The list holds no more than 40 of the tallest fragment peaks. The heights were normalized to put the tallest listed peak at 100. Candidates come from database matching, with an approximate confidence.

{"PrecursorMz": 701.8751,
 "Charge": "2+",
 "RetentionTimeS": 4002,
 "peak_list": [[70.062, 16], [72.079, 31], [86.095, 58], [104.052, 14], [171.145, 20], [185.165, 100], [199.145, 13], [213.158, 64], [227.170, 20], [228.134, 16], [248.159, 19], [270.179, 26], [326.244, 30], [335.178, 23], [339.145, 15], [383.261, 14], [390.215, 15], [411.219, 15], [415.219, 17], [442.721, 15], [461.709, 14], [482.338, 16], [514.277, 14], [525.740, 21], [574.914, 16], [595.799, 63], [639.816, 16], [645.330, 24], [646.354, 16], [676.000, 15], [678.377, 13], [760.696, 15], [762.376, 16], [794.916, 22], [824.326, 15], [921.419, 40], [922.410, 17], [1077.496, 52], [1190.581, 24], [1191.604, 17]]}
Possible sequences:
1. IVIGVC[+57.0215]DGPMLTK (near certain, 99%)
Formula: C61H107N15O18S2; Precursor error: -0.2 ppm; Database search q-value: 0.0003; Measured neutral mass: 1401.736 Da; Stretches of unproven order: C6-D7, G8-L11, T12-K13
Fragment matches:
| m/z | ion |
|---|---|
| 70.06 | P immonium |
| 72.08 | V immonium |
| 86.10 | L/I immonium |
| 104.05 | M immonium |
| 185.17 | a2 |
| 213.16 | b2 |
| 248.16 | y2 |
| 270.18 | int VIG |
| 326.24 | b3 |
| 383.26 | b4 |
| 482.34 | b5 |
| 595.80 | y11++ |
| 645.33 | y12++ |
| 646.35 | y6 |
| 921.42 | y8 |
| 1077.50 | y10 |
| 1190.58 | y11 |

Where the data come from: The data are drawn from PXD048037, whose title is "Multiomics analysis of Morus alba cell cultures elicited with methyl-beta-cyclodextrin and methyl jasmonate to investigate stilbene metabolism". Sample: Morus alba. The sample: material: suspension culture cells; extract: total protein, phenol extraction, tryptic digest. Digestion of the proteins employed trypsin. The instrument in this experiment was 6550 iFunnel Q-TOF LC/MS; ions were fragmented by CID.